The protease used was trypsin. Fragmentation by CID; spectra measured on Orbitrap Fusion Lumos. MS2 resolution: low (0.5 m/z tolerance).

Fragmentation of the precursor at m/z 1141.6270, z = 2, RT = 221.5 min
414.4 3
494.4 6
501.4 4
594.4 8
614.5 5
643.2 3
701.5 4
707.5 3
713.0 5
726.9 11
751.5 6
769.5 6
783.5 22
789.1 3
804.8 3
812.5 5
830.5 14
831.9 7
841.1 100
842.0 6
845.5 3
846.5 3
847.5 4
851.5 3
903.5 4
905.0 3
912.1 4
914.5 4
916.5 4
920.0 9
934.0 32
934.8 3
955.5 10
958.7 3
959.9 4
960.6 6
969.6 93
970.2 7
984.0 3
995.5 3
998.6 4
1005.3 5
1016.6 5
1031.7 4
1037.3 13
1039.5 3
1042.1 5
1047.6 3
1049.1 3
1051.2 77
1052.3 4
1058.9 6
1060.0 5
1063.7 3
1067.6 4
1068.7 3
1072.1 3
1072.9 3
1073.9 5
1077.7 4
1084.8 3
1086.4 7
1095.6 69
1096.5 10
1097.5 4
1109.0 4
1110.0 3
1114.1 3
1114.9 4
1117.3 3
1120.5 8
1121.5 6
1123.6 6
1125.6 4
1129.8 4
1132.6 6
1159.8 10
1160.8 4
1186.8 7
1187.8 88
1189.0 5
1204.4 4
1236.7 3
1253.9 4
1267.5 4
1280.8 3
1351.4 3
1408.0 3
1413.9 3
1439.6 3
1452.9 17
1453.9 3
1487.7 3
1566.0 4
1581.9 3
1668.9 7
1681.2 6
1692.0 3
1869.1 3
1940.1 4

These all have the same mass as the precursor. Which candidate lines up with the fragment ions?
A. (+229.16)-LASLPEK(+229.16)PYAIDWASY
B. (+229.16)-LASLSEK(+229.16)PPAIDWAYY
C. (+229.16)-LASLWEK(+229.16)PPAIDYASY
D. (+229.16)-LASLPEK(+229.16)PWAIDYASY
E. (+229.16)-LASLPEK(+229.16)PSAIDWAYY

(+229.16)-LASLSEK(+229.16)PPAIDWAYY (B).

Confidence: very high, 99%
Marked peaks: 998.6 is y8 | 1095.6 is y9 | 1452.9 is y10 | 1581.9 is y11 | 1668.9 is y12 | 1869.1 is y14 | 1940.1 is y15 | 414.4 is b2 | 501.4 is b3 | 614.5 is b4 | 701.5 is b5 | 1187.8 is b7 | 1566.0 is b11 | 783.5 is b11²⁺ | 1681.2 is b12 | 841.1 is b12²⁺ | 934.0 is b13²⁺ | 969.6 is b14²⁺ | 1051.2 is b15²⁺ | 1077.7 is y9-H2O | 1159.8 is a7 | 726.9 is y10²⁺ or b10²⁺ | 830.5 is b6 or y6 | 1096.5 is y9 M+1 | 1189.0 is b7 M+1 | 1453.9 is y10 M+1